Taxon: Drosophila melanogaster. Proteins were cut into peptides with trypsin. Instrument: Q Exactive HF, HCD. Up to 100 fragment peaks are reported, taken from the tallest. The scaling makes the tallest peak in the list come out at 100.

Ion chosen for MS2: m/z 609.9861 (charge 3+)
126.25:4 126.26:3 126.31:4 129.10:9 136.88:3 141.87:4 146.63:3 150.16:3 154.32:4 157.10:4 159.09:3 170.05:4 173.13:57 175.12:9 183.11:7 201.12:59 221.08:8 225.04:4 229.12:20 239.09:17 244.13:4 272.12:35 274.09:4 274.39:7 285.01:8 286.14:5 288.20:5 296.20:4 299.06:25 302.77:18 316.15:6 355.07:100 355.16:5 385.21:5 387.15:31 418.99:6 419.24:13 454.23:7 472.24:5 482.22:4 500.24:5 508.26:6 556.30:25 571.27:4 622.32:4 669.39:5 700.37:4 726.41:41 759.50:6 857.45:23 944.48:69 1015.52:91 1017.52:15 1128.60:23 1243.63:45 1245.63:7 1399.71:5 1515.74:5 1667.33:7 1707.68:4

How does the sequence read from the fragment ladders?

The precursor ion (m/z 609.9861, charge 3+) has a neutral mass of 1826.936 Da.

y ions read from the C-terminal end; the starting point is water plus a proton (19.018):
y1 175.12: +156.10 = R
y2 288.20: +113.08 = L/I
y3 419.24: +131.04 = M
y4 556.30: +137.06 = H
y5 669.39: +113.09 = L/I
y6 726.41: +57.02 = G
y7 857.45: +131.04 = M
y8 944.48: +87.03 = S
y9 1015.52: +71.04 = A
y10 1128.60: +113.08 = L/I
y11 1243.63: +115.03 = D
y13 1399.71: +156.08 = tentatively G + V, order unknown
What is left from the last y ion to MH+: 428.23 = a stretch that the mass alone does not identify

Together the steps give [428.23 Da][156.08 Da]DLASMGLHMLR, with each open stretch written as its mass. I and L are not distinguished.

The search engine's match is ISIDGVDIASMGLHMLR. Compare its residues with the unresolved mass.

ISID weighs 428.227, for the gap of 428.23.
GV weighs 156.090, for the gap of 156.08.
Calculated mass 1826.938 Da; observed 1826.936 Da.

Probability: 99%
Peak labels:
y1 +R: 175.12
y2 +L: 288.20
y3 +M: 419.24
y4 +H: 556.30
y5 +L: 669.39
y6 +G: 726.41
y7 +M: 857.45
y8 +S: 944.48
y9 +A: 1015.52
y9²⁺: 508.26
y10 +I: 1128.60
y11 +D: 1243.63
y11²⁺: 622.32
y13 +GV: 1399.71
b2 +IS: 201.12
b2-H2O: 183.11
b3-H2O: 296.20
a2: 173.13
internal-GV-CO: 129.10
internal-GV: 157.10
internal-ID: 229.12
internal-DGV: 272.12
internal-IDG: 286.14
internal-SID: 316.15
internal-IDGV: 385.21
internal-DGVD: 387.15